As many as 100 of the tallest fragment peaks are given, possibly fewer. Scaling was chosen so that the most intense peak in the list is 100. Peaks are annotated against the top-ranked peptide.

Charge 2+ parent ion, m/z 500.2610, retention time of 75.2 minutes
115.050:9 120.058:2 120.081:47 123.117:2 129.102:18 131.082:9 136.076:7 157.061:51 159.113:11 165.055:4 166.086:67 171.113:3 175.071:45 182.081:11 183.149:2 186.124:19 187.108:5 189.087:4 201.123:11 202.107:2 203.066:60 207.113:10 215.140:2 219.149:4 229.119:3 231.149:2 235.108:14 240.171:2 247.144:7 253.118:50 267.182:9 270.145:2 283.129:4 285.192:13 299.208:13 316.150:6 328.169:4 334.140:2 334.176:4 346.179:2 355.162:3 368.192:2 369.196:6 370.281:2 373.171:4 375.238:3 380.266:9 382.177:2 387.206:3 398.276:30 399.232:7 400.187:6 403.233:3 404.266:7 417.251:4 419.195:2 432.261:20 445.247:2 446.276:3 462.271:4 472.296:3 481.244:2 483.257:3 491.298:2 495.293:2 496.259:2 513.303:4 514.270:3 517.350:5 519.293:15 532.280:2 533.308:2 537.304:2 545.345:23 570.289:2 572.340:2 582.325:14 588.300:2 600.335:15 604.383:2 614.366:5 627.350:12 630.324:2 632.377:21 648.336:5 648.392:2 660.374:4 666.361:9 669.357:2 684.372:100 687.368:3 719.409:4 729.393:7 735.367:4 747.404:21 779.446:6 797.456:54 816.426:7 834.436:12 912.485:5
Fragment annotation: 166.086 = y1, 253.118 = y2, 400.187 = y3, 627.350 = y5, 684.372 = y6, 797.456 = y7, 399.232 = y7^2+, 912.485 = y8, 203.066 = b2, 316.150 = b3, 373.171 = b4, 600.335 = b6, 747.404 = b7, 834.436 = b8, 235.108 = y2-H2O, 382.177 = y3-H2O, 481.244 = y4-H2O, 666.361 = y6-H2O, 334.176 = y6-NH3^2+, 779.446 = y7-H2O, 355.162 = b4-H2O, 483.257 = b5-H2O, 582.325 = b6-H2O, 729.393 = b7-H2O, 816.426 = b8-H2O, 175.071 = a2, 572.340 = a6, 719.409 = a7, 171.113 = internal LG, 186.124 = internal GK, 201.123 = internal DL-CO, 219.149 = internal VF-CO, 229.119 = internal DL, 247.144 = internal VF, 285.192 = internal GKV, 299.208 = internal LGK, 375.238 = internal KVF, 398.276 = internal LGKV, 432.261 = internal GKVF, 462.271 = internal KVFS, 120.081 = imm. F
Call: SDLGKVFSF (99%)
Modified residues: none; Elemental formula: C47H70N10O14; Theoretical neutral mass: 998.5073 Da; Mass error: +0.2 ppm; Explained intensity: 68%; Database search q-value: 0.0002; Order not fixed by the main ion series: K5-V6

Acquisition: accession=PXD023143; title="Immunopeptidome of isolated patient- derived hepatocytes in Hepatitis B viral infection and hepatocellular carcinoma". The sample comes from Homo sapiens. The sample: extract: HLA-I bound peptides (immunoprecipitation). No protease was added before measurement. Acquisition: HCD on Orbitrap Fusion Lumos.